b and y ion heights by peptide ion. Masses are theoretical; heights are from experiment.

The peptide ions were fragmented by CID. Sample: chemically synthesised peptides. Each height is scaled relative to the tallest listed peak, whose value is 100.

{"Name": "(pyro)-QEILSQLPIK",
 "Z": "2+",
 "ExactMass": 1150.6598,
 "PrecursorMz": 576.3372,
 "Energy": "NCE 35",
 "ions": {"241.082": [1, "b2"], "260.197": [4, "y2"], "354.166": [26, "b3"], "357.250": [46, "y3"], "399.758": [2, "y7(2+)"], "456.300": [6, "y8(2+)"], "467.250": [42, "b4"], "470.334": [36, "y4"], "520.821": [36, "y9(2+)"], "554.282": [100, "b5"], "598.392": [26, "y5"], "682.341": [15, "b6"], "685.424": [78, "y6"], "795.425": [52, "b7"], "798.508": [18, "y7"], "892.477": [3, "b8"], "1005.562": [11, "b9"]}}

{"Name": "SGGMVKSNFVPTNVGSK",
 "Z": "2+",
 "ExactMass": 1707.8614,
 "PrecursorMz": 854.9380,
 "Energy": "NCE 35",
 "ions": {"291.166": [4, "y3"], "333.123": [4, "b4"], "390.235": [3, "y4"], "432.191": [9, "b5"], "504.278": [3, "y5"], "560.286": [4, "b6"], "605.325": [2, "y6"], "639.346": [10, "y12(2+)"], "647.318": [6, "b7"], "688.880": [7, "y13(2+)"], "702.378": [100, "y7"], "709.858": [1, "b14(2+)"], "738.369": [1, "b15(2+)"], "754.401": [11, "y14(2+)"], "761.361": [5, "b8"], "782.911": [3, "y15(2+)"], "801.446": [17, "y8"], "811.422": [4, "y16(2+)"], "908.429": [6, "b9"], "948.515": [10, "y9"], "1007.498": [51, "b10"], "1062.558": [11, "y10"], "1104.551": [1, "b11"], "1149.590": [41, "y11"], "1205.598": [2, "b12"], "1277.685": [16, "y12"], "1319.641": [2, "b13"], "1376.753": [2, "y13"], "1418.710": [6, "b14"], "1475.731": [2, "b15"], "1562.763": [1, "b16"]}}

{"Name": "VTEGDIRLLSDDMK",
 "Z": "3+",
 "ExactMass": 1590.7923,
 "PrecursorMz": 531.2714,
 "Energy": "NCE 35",
 "ions": {"201.123": [10, "b2"], "278.153": [10, "y2"], "330.166": [1, "b3"], "386.203": [1, "b7(2+)"], "393.180": [2, "y3"], "442.745": [2, "b8(2+)"], "489.258": [2, "y8(2+)"], "499.287": [4, "b9(2+)"], "502.214": [10, "b5"], "508.207": [2, "y4"], "545.800": [32, "y9(2+)"], "595.239": [4, "y5"], "600.317": [1, "b11(2+)"], "603.313": [3, "y10(2+)"], "631.824": [17, "y11(2+)"], "657.830": [8, "b12(2+)"], "696.345": [100, "y12(2+)"], "708.323": [2, "y6"], "723.351": [1, "b13(2+)"], "746.869": [51, "y13(2+)"], "821.407": [1, "y7"]}}

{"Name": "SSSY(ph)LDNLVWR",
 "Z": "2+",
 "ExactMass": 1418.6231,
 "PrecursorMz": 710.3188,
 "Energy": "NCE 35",
 "ions": {"262.103": [1, "b3"], "344.200": [4, "y5(2+)"], "361.198": [100, "y2"], "458.256": [3, "y7(2+)"], "460.267": [79, "y3"], "505.133": [11, "b4"], "573.351": [28, "y4"], "579.771": [17, "y8(2+)"], "618.217": [15, "b5"], "666.803": [17, "y10(2+)"], "687.394": [52, "y5"], "733.244": [15, "b6"], "802.421": [46, "y6"], "847.287": [10, "b7"], "915.505": [41, "y7"], "960.371": [34, "b8"], "1059.439": [37, "b9"], "1158.534": [13, "y8"], "1245.566": [26, "y9"]}}

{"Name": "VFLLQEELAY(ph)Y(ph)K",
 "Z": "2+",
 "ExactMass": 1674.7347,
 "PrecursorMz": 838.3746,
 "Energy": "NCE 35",
 "ions": {"247.144": [6, "b2"], "360.228": [30, "b3"], "390.142": [27, "y2"], "473.312": [13, "b4"], "538.193": [1, "y7(2+)"], "601.371": [11, "b5"], "602.222": [16, "y8(2+)"], "633.172": [77, "y3"], "658.764": [28, "y9(2+)"], "704.209": [66, "y4"], "715.306": [61, "y10(2+)"], "730.413": [47, "b6"], "788.840": [74, "y11(2+)"], "817.293": [100, "y5"], "859.456": [15, "b7"], "946.336": [25, "y6"], "972.540": [30, "b8"], "1043.577": [54, "b9"], "1075.379": [42, "y7"], "1203.437": [11, "y8"], "1286.607": [37, "b10"], "1316.521": [63, "y9"], "1429.605": [21, "y10"], "1529.636": [11, "b11"]}}

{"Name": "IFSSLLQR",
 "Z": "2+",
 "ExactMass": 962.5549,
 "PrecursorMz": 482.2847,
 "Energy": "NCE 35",
 "ions": {"175.119": [4, "y1"], "261.160": [34, "b2"], "303.178": [8, "y2"], "348.192": [6, "b3"], "416.262": [19, "y3"], "425.743": [5, "y7(2+)"], "435.224": [1, "b4"], "529.346": [5, "y4"], "548.308": [8, "b5"], "616.378": [9, "y5"], "661.392": [3, "b6"], "703.410": [100, "y6"], "789.451": [3, "b7"], "850.478": [6, "y7"]}}

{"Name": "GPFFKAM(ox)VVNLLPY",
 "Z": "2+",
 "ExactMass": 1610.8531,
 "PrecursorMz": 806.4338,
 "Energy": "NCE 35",
 "ions": {"279.134": [42, "y2"], "392.218": [4, "y3"], "554.286": [1, "b10(2+)"], "577.313": [2, "b5"], "610.828": [12, "b11(2+)"], "619.345": [2, "y5"], "648.350": [1, "b6"], "667.370": [23, "b12(2+)"], "715.897": [4, "b13(2+)"], "718.413": [2, "y6"], "795.386": [2, "b7"], "894.454": [6, "b8"], "993.523": [12, "b9"], "1107.566": [3, "b10"], "1220.650": [8, "b11"], "1333.734": [100, "b12"]}}

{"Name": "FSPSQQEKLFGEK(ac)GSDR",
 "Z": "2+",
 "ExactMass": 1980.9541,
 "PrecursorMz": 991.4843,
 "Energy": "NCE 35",
 "ions": {"434.199": [4, "y4"], "547.251": [3, "b5"], "604.305": [13, "y5"], "675.310": [2, "b6"], "718.362": [1, "y12(2+)"], "733.348": [2, "y6"], "774.888": [5, "b13(2+)"], "782.392": [2, "y13(2+)"], "790.369": [29, "y7"], "803.399": [4, "b14(2+)"], "804.352": [7, "b7"], "825.908": [1, "y14(2+)"], "846.915": [2, "b15(2+)"], "874.434": [100, "y15(2+)"], "917.950": [4, "y16(2+)"], "932.447": [2, "b8"], "937.437": [33, "y8"], "1045.531": [12, "b9"], "1050.521": [18, "y9"], "1178.616": [14, "y10"], "1192.600": [10, "b10"], "1307.659": [10, "y11"], "1378.664": [6, "b12"], "1435.718": [3, "y12"], "1548.769": [2, "b13"], "1605.791": [1, "b14"], "1807.850": [6, "b16"]}}

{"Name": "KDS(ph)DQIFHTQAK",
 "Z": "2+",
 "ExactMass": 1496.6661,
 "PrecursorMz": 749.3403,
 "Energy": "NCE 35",
 "ions": {"244.129": [5, "b2"], "346.208": [2, "y3"], "411.128": [3, "b3"], "447.256": [14, "y4"], "526.154": [11, "b4"], "544.280": [2, "y9(2+)"], "576.740": [1, "b9(2+)"], "584.315": [18, "y5"], "627.779": [26, "y10(2+)"], "640.769": [2, "b10(2+)"], "654.213": [3, "b5"], "676.288": [21, "b11(2+)"], "685.293": [17, "y11(2+)"], "731.383": [100, "y6"], "767.297": [8, "b6"], "844.468": [10, "y7"], "914.366": [8, "b7"], "972.526": [19, "y8"], "1051.424": [8, "b8"], "1087.553": [9, "y9"], "1152.472": [2, "b9"], "1254.551": [10, "y10"], "1280.531": [3, "b10"], "1351.568": [2, "b11"]}}

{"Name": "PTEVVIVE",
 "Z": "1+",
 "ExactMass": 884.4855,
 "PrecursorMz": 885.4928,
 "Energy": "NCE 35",
 "ions": {"328.150": [7, "b3"], "427.219": [16, "b4"], "459.281": [2, "y4"], "526.287": [39, "b5"], "639.371": [98, "b6"], "738.440": [100, "b7"]}}